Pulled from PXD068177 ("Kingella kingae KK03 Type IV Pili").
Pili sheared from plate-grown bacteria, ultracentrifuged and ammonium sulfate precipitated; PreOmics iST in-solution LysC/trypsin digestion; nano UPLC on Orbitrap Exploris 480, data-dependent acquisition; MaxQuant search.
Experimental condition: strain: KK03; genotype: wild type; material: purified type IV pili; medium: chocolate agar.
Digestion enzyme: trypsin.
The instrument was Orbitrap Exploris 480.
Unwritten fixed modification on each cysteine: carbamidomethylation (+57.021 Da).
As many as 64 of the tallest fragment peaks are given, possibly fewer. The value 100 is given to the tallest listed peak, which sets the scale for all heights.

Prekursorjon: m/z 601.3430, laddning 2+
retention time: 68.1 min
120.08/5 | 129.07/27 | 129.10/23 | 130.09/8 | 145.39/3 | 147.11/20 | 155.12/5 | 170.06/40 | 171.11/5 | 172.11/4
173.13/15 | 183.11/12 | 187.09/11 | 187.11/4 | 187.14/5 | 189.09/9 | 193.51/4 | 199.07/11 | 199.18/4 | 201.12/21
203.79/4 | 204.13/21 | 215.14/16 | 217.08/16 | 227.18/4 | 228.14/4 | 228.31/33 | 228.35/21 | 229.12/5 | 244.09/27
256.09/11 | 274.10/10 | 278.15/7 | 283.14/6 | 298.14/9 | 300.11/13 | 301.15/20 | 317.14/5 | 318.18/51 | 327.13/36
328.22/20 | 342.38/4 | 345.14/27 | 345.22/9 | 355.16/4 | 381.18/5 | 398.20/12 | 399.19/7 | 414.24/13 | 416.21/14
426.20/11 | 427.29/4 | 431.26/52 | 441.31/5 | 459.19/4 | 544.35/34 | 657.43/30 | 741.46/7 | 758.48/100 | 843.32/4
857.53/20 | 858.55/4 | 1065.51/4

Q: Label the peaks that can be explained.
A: y1 +K (147.11) | y2 +G (204.13) | y3 +N (318.18) | y4 +I (431.26) | y5 +I (544.35) | y6 +L (657.43) | y7 +T (758.48) | b2 +AG (129.07) | b3 +D (244.09) | b4 +T (345.14) | y1-H2O (129.10) | y1-NH3 (130.09) | y2-NH3 (187.11) | y3-NH3 (301.15) | y4-NH3 (414.24) | y7-NH3 (741.46) | b4-H2O (327.13) | b5-H2O (426.20) | a4 (317.14) | int. TV-CO (173.13) | int. TV-H2O (183.11) | int. TL-CO (187.14) | int. DT-CO (189.09) | int. DT-H2O (199.07) | int. LI-CO (199.18) | int. TV (201.12) | int. TL (215.14) | int. DT (217.08) | int. LI (227.18) | int. IN (228.14) | int. GDT-H2O (256.09) | int. GDT (274.10) | int. TLI (328.22) | int. VTLI (427.29) | int. TLII (441.31)

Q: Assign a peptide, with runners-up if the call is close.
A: {"AGDTVTLIINGK": 0.99}

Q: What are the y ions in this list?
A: y1, y2, y3, y4, y5, y6 and y7.

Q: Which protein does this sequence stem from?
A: Serralysin (NCTC10529_01671, A0AAX2J4U5), residues 163 to 174.

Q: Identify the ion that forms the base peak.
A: That's y7 at m/z 758.48, in other words the last 7 residues (TLIINGK), charge 1+.